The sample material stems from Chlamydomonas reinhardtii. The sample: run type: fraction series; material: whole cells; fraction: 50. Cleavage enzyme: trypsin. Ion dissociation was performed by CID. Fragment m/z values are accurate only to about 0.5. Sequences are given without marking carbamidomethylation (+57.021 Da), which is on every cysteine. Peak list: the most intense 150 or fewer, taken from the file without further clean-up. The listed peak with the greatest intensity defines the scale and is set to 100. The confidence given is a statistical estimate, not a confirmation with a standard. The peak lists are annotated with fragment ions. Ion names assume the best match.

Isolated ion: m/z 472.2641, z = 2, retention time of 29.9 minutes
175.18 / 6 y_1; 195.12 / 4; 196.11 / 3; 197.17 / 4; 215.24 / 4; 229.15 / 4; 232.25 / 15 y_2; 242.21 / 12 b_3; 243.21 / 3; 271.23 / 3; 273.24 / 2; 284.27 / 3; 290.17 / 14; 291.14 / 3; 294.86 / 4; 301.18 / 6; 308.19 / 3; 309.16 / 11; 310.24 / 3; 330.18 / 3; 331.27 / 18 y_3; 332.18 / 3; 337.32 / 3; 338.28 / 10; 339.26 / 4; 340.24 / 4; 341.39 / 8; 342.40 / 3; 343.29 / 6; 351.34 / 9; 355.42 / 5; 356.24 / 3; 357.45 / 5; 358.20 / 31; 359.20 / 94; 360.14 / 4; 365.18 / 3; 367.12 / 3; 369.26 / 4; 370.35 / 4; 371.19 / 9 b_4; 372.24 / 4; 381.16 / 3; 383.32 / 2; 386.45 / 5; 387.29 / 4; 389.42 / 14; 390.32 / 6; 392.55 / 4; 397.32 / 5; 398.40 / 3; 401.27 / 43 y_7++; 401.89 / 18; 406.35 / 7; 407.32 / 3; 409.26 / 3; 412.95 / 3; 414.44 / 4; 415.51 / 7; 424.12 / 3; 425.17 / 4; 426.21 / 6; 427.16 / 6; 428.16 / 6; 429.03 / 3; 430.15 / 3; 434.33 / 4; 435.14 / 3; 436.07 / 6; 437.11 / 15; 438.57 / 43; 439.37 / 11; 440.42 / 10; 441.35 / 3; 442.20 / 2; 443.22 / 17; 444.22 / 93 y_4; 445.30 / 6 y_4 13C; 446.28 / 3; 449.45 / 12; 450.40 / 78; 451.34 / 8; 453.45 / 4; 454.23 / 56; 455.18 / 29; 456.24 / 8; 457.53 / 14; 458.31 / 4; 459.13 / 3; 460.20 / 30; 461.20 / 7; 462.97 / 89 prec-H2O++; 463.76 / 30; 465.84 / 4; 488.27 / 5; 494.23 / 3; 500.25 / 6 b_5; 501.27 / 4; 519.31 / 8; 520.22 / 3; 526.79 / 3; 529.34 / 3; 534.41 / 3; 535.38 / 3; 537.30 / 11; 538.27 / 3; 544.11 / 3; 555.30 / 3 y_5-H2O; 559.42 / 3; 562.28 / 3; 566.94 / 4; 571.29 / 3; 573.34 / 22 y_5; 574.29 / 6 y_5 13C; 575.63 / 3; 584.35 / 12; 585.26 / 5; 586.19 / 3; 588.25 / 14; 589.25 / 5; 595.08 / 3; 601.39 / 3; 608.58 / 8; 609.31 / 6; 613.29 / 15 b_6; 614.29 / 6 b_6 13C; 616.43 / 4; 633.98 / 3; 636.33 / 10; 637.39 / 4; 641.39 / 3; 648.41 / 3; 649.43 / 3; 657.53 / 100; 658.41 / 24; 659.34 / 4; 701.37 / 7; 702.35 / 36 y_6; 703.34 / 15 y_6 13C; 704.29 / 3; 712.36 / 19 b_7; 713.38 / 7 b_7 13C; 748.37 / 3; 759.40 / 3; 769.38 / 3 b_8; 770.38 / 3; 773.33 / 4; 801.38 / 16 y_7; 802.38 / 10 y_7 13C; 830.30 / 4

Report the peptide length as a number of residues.
Number of residues: 9.

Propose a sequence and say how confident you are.
AAVEELVGR
ID confidence: 99%
Lower-ranked matches: nothing close